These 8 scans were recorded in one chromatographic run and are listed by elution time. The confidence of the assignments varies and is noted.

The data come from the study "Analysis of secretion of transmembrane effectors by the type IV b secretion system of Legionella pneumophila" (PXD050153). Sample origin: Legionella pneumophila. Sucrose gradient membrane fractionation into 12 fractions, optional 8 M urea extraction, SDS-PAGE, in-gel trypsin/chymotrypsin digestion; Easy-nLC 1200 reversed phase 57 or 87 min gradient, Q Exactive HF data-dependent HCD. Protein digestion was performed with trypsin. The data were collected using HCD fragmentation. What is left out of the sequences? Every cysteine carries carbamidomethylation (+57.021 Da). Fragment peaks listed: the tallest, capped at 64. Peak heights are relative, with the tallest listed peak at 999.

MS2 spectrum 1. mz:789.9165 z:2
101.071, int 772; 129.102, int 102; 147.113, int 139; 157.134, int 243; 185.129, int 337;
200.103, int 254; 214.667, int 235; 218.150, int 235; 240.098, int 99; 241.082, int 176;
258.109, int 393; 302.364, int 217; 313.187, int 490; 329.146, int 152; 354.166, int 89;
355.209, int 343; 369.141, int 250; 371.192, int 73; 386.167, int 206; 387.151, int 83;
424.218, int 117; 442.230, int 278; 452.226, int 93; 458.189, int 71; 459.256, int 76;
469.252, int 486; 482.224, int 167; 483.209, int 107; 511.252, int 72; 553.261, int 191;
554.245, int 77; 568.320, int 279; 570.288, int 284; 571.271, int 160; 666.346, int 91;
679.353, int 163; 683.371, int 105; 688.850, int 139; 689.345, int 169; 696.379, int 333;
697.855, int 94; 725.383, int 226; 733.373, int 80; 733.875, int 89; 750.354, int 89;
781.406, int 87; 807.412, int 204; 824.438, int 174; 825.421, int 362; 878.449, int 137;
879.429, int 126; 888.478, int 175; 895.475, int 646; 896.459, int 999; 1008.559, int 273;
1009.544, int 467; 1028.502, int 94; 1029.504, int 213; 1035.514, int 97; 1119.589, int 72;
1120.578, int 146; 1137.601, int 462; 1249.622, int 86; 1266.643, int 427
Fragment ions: y1 147.113, y2 218.150, y3 355.209, y4 469.252, y5 568.320, y6 696.379, y7 825.421, y8 896.459, y9 1009.544, y10 1137.601, y11 1266.643, y12²⁺ 697.855, y13²⁺ 733.373, b2 185.129, b3 313.187, b4 442.230, b5 570.288, b6 683.371, y1-H2O 129.102, y4-NH3 452.226, y6-NH3 679.353, y8-NH3 879.429, y10-NH3 1120.578, y11-NH3 1249.622, y12-H2O²⁺ 688.850, y12-NH3²⁺ 689.345, b4-H2O 424.218, b5-NH3 553.261, b6-NH3 666.346, a2 157.134, parent-NH3²⁺ 781.406, internal AQ 200.103, internal QE-H2O 240.098, internal QE 258.109, internal AQE 329.146, internal EQI 371.192, internal QEQ 386.167, immonium Q 101.071, y13²⁺ iso1 733.875
Candidate sequences:
- LAQEQIAQ[Deamidated]QVNHAK - 90%
- LAQEQ[Deamidated]IAQQVNHAK - 5%
Theoretical neutral mass: 1577.8162 Da
Intensity explained: 71%
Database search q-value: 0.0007
Organism: Legionella pneumophila

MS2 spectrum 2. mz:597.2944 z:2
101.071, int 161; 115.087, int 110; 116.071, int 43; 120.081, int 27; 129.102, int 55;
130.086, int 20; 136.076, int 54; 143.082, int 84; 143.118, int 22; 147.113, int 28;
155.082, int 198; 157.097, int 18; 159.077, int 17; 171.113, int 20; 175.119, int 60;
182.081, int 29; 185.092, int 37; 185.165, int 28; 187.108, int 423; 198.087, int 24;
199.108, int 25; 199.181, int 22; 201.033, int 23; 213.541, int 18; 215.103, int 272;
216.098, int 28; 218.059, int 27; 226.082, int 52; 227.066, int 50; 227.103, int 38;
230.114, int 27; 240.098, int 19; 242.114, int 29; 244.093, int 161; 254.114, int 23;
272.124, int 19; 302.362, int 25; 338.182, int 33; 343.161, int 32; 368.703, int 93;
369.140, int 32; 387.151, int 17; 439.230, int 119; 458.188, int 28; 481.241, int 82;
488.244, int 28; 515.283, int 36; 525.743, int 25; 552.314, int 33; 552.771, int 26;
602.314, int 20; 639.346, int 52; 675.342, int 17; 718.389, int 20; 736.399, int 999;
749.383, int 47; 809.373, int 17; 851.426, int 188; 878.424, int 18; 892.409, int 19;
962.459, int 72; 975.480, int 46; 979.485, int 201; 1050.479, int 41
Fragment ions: y1 175.119, y2 338.182, y3 439.230, y4 552.314, y5 639.346, y6 736.399, y6²⁺ 368.703, y7 851.426, y8 979.485, b2 215.103, b3 343.161, b4 458.188, y6-H2O 718.389, y8-NH3 962.459, y8-H2O²⁺ 481.241, y9-H2O²⁺ 552.771, a2 187.108, internal PS-CO 157.097, internal PS 185.092, internal QD-CO 216.098, internal QD 244.093, internal E[Methyl]Q-H2O 254.114, internal E[Methyl]Q 272.124, internal E[Methyl]QD-H2O 369.140, internal E[Methyl]QD 387.151, immonium Q 101.071, immonium Y 136.076
Candidate sequences:
- AE[Methyl]QDPSITYR - 90%
Theoretical neutral mass: 1192.5724 Da
Intensity explained: 70%
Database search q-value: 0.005

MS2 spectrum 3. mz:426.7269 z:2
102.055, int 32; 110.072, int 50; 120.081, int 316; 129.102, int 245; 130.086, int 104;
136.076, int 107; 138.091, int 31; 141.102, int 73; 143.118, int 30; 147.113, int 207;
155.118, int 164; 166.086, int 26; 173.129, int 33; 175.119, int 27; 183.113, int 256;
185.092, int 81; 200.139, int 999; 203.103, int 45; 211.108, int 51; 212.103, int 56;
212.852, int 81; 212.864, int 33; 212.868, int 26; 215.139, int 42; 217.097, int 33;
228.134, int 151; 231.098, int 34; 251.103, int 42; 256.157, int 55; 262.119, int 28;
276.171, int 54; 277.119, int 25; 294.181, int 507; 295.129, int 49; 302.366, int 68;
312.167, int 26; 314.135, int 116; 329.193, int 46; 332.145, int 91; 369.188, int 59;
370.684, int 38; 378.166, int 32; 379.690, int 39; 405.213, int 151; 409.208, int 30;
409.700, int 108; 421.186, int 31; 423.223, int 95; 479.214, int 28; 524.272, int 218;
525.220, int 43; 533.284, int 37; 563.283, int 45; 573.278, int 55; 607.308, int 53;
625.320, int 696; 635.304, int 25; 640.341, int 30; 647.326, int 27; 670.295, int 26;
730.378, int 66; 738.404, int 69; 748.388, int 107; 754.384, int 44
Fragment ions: y1 147.113, y2 294.181, y3 423.223, y4 524.272, y5 625.320, y6 738.404, b2 228.134, y1-H2O 129.102, y1-NH3 130.086, y2-H2O 276.171, y3-H2O 405.213, y5-H2O 607.308, b2-NH3 211.108, a2 200.139, internal TT-H2O 185.092, internal TT 203.103, internal LT 215.139, internal TE 231.098, internal EF 277.119, internal TTE-H2O 314.135, internal TTE 332.145, internal TEF 378.166, internal TTEF 479.214, immonium E 102.055, immonium F 120.081
Candidate sequences:
- NLTTEFK - 99%
Theoretical neutral mass: 851.4389 Da
Intensity explained: 67%
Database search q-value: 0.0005

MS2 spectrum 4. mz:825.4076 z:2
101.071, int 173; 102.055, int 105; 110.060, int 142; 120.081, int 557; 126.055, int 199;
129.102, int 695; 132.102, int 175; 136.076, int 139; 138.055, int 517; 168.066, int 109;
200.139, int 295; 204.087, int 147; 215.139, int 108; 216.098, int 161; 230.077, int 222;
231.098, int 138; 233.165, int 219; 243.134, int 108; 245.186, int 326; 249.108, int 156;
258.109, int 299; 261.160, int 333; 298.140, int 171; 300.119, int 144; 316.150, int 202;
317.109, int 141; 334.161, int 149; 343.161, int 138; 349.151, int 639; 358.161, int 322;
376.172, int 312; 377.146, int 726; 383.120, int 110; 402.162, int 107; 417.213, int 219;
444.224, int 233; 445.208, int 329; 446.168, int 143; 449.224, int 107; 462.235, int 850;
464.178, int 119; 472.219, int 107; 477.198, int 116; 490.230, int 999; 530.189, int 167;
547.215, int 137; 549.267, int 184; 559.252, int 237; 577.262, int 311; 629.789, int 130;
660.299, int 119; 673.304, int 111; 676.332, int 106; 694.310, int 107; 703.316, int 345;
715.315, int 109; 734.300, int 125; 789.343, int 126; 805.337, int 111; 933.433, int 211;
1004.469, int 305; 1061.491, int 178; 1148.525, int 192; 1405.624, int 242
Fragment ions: y1 132.102, y2 245.186, b2 200.139, b6 676.332, b8 933.433, b9 1004.469, b10 1061.491, b11 1148.525, b13 1405.624, b13²⁺ 703.316, b12-H2O²⁺ 629.789, b13-H2O²⁺ 694.310, immonium Q 101.071, immonium E 102.055, immonium Y 136.076
Candidate sequences:
- KAPSYEEQAGSQELL - 99%
Theoretical neutral mass: 1648.7944 Da
Intensity explained: 20%
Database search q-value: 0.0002
Organism: Legionella pneumophila

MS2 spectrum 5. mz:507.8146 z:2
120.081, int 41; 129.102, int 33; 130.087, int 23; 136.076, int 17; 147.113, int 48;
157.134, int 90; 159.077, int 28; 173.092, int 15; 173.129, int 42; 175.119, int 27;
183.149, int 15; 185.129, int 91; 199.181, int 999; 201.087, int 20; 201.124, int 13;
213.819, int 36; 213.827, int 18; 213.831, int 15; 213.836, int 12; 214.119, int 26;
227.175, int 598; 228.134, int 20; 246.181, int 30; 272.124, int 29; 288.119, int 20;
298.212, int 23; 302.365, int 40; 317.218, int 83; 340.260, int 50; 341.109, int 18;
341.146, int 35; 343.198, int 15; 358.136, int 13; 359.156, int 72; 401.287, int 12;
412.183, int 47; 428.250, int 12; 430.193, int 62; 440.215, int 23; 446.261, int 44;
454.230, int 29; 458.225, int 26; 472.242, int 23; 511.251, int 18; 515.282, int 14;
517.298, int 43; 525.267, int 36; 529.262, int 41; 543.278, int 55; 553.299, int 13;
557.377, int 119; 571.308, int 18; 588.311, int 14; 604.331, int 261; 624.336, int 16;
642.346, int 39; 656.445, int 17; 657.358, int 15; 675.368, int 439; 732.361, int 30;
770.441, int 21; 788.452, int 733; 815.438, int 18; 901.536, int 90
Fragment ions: y1 147.113, y2 246.181, y3 317.218, y4 446.261, y5 517.298, y6 604.331, y7 675.368, y8 788.452, y9 901.536, b2 227.175, b3 340.260, y1-H2O 129.102, y1-NH3 130.087, y4-H2O 428.250, y7-H2O 657.358, y8-H2O 770.441, a2 199.181, internal LA-CO 157.134, internal AS 159.077, internal AE-CO 173.092, internal LA 185.129, internal AE 201.087, internal AEA 272.124, internal SAE 288.119, internal LLA 298.212, internal LASA 343.198, internal ASAE 359.156
Candidate sequences:
- LLLASAEAVK - 99%
Theoretical neutral mass: 1013.6121 Da
Intensity explained: 79%
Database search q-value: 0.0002

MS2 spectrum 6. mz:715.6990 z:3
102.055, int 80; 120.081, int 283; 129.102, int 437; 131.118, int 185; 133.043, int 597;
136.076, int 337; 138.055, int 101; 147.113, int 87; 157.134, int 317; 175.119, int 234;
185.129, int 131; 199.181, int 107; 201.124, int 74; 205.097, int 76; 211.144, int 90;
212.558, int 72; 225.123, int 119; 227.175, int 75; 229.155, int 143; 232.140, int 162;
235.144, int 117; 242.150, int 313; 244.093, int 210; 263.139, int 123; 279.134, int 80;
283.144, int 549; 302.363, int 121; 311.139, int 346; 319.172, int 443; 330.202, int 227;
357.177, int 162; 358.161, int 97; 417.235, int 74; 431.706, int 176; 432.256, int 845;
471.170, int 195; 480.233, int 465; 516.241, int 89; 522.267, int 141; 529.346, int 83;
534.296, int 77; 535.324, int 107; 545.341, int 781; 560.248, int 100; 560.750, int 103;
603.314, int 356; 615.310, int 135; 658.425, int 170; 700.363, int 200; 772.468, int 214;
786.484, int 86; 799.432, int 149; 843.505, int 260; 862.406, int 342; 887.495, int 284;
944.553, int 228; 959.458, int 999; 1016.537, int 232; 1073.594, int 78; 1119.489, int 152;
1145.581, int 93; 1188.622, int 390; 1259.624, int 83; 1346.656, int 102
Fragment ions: y1 175.119, y2 232.140, y3 319.172, y4 432.256, y5 545.341, y6 658.425, y7 772.468, y8 887.495, y9 1016.537, y10 1145.581, y11 1259.624, y12 1346.656, b2 185.129, b7 700.363, b8 799.432, a2 157.134, immonium E 102.055
Candidate sequences:
- AIKN[Deamidated]GTNVSNEEDNLILSGR - 75%
- AIKNGTN[Deamidated]VSNEEDNLILSGR - 15%
Organism: Legionella pneumophila

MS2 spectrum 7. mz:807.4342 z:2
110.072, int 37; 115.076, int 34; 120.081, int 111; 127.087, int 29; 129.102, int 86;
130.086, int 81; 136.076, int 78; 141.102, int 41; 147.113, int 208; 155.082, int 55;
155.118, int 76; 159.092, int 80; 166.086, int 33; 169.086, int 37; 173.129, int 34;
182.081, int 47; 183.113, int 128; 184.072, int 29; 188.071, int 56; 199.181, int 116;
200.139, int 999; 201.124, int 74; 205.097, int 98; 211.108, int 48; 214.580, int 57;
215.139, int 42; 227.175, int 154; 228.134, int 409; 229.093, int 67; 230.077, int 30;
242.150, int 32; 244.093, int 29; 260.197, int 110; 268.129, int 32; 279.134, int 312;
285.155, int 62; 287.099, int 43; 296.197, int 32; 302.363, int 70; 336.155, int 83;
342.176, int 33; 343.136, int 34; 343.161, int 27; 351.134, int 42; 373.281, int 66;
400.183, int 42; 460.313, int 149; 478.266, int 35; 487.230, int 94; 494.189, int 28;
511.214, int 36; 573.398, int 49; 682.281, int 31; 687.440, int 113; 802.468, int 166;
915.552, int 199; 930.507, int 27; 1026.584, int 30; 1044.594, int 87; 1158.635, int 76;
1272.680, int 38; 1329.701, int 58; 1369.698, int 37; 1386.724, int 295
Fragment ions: y1 147.113, y2 260.197, y3 373.281, y4 460.313, y5 573.398, y6 687.440, y7 802.468, y8 915.552, y9 1044.594, y10 1158.635, y11 1272.680, y12 1329.701, y13 1386.724, b2 228.134, b3 285.155, b4 342.176, y1-H2O 129.102, y1-NH3 130.086, y9-H2O 1026.584, y13-NH3 1369.698, b2-NH3 211.108, b3-NH3 268.129, b7-NH3 682.281, a2 200.139, internal LS-CO 173.129, internal LS-H2O 183.113, internal LI-CO 199.181, internal LS 201.124, internal LI 227.175, internal NN 229.093, internal DN 230.077, internal NE 244.093, internal GGNN 343.136, internal LDN 343.161
Candidate sequences:
- NIGGNNELDNLSLIK - 90%
Theoretical neutral mass: 1612.8420 Da
Intensity explained: 70%
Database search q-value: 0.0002

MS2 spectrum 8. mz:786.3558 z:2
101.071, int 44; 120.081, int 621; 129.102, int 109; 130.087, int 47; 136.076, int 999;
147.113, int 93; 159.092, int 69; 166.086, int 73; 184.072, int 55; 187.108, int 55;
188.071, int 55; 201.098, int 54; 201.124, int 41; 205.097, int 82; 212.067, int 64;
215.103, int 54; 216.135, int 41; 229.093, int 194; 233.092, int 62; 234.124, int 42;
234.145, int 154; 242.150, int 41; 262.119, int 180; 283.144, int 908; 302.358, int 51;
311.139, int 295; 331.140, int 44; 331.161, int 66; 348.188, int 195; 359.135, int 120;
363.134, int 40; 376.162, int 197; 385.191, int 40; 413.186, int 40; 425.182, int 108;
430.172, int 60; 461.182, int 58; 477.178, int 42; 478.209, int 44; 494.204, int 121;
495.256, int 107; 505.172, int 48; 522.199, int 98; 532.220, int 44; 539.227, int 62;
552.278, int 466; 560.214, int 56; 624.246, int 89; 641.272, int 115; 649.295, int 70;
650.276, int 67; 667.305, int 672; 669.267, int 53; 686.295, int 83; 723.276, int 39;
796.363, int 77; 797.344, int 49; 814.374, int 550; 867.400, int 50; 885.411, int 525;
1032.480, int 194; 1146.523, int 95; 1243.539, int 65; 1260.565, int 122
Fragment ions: y1 147.113, y2 234.145, y3 348.188, y4 495.256, y5 552.278, y6 667.305, y7 814.374, y8 885.411, y9 1032.480, y10 1146.523, y11 1260.565, b2 311.139, b3 425.182, b4 539.227, b5 686.295, y1-H2O 129.102, y1-NH3 130.087, y2-H2O 216.135, y3-NH3 331.161, y6-H2O 649.295, y6-NH3 650.276, y7-H2O 796.363, y7-NH3 797.344, y8-H2O 867.400, y11-NH3 1243.539, b4-NH3 522.199, b5-NH3 669.267, a2 283.144, internal NN-CO 201.098, internal GF 205.097, internal NN 229.093, internal FN-CO 234.124, internal FN 262.119, internal FNN 376.162, immonium F 120.081, immonium Y 136.076
Candidate sequences:
- YFNNFAFN[Deamidated]GFNSK with an M+1 precursor - 90%
Theoretical neutral mass: 1569.6888 Da
Intensity explained: 82%